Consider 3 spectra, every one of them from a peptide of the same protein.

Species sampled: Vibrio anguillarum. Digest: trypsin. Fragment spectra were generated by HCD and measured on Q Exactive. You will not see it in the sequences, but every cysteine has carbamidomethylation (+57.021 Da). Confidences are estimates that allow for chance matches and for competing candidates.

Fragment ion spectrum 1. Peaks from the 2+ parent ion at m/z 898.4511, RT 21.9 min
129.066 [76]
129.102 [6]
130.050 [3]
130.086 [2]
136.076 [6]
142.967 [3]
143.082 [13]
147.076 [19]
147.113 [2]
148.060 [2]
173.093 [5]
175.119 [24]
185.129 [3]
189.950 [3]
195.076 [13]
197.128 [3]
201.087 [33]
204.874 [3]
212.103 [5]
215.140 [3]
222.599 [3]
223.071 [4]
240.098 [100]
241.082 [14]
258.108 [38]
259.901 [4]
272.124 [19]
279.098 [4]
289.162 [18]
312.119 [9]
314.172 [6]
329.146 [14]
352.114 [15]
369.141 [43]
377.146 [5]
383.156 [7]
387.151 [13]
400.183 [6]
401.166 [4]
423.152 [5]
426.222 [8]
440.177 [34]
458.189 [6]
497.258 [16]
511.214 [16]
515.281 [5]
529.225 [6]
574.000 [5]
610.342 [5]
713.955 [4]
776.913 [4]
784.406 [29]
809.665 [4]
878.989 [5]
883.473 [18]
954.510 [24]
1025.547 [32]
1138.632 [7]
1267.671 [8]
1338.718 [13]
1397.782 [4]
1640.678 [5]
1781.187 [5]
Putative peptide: EQEAAELAAVSSIAHNR
Estimated probability: 0.99
Assigned peaks: 143.082 internal AA; 173.093 internal EA-CO; 175.119 y1; 185.129 internal LA; 201.087 internal EA; 240.098 b2-H2O; 241.082 b2-NH3; 258.108 b2; 272.124 internal EAA; 289.162 y2; 314.172 internal AEL; 329.146 internal QEA; 369.141 b3-H2O; 387.151 b3; 400.183 internal QEAA; 401.166 internal EAAE; 426.222 y3; 440.177 b4-H2O; 458.189 b4; 497.258 y4; 511.214 b5-H2O; 529.225 b5; 610.342 y5; 784.406 y7; 883.473 y8; 954.510 y9; 1025.547 y10; 1138.632 y11; 1267.671 y12; 1338.718 y13

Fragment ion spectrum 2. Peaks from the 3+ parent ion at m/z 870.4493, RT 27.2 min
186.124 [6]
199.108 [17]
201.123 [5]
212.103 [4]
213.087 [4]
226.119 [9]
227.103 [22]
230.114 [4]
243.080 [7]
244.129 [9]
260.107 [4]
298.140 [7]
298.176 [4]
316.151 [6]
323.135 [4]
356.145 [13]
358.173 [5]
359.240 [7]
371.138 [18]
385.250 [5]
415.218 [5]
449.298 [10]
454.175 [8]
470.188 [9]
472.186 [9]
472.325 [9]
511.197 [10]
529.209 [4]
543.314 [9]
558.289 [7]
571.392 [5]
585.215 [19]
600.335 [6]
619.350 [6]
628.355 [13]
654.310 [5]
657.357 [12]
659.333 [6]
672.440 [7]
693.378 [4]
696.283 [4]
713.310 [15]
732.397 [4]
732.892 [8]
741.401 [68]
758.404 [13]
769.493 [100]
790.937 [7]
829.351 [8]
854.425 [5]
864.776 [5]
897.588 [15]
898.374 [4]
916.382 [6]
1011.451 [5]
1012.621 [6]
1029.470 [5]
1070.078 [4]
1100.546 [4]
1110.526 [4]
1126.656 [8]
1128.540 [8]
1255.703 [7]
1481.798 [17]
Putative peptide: [-17.0265]-QMQTGGKDSLVPEENDKPTVIALR
Estimated probability: 0.99
Assigned peaks: 186.124 internal GK; 199.108 internal PT; 201.123 internal SL; 212.103 internal QT-H2O; 227.103 internal PE; 230.114 internal QT; 243.080 b2; 244.129 internal KD; 260.107 internal MQ; 298.140 internal DSL-H2O; 298.176 internal PTV; 316.151 internal DSL; 356.145 internal PEE; 358.173 internal NDK; 359.240 y3; 371.138 b3; 385.250 y7(2+); 415.218 internal DSLV; 449.298 y8(2+); 454.175 b4-H2O; 470.188 internal PEEN; 472.186 b4; 472.325 y4; 511.197 b5-H2O; 529.209 b5; 571.392 y5; 585.215 internal PEEND; 619.350 y11-H2O(2+); 628.355 y11(2+); 672.440 y6; 713.310 internal PEENDK; 732.397 y13-H2O(2+); 732.892 y13-NH3(2+); 741.401 y13(2+); 769.493 y7; 790.937 y14(2+); 829.351 b8; 864.776 parent-NH3(3+); 897.588 y8; 898.374 b9-H2O; 916.382 b9; 1011.451 b10-H2O; 1012.621 y9; 1029.470 b10; 1100.546 a11; 1110.526 b11-H2O; 1126.656 y10; 1128.540 b11; 1255.703 y11; 1481.798 y13

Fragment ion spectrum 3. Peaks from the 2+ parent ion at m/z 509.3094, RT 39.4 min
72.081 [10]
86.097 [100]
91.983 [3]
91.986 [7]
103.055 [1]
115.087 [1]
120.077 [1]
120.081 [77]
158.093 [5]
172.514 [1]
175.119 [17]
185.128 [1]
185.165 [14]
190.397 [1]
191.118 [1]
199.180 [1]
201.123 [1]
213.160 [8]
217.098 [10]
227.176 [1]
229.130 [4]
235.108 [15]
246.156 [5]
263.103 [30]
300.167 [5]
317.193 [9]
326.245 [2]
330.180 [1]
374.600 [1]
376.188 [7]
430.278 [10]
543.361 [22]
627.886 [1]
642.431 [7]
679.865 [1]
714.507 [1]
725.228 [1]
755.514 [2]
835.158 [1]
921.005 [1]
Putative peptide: FDLVLIAAR
Estimated probability: 0.99
Assigned peaks: 72.081 immonium V; 86.097 immonium L/I; 120.081 immonium F; 158.093 y1-NH3; 175.119 y1; 185.128 internal IA; 185.165 internal LV-CO; 199.180 internal LI-CO; 213.160 internal LV; 227.176 internal LI; 229.130 y2-NH3; 235.108 a2; 246.156 y2; 263.103 b2; 300.167 y3-NH3; 317.193 y3; 326.245 internal LVL; 376.188 b3; 430.278 y4; 543.361 y5; 642.431 y6; 755.514 y7

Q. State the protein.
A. DNA-directed RNA polymerase subunit omega (rpoZ, A0A191W0X5).

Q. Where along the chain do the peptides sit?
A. FDLVLIAAR (17-25), QMQTGGKDSLVPEENDKPTVIALR (29-52), EQEAAELAAVSSIAHNR (74-90).

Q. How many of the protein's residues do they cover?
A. Out of 90 residues, 50; that is 56%.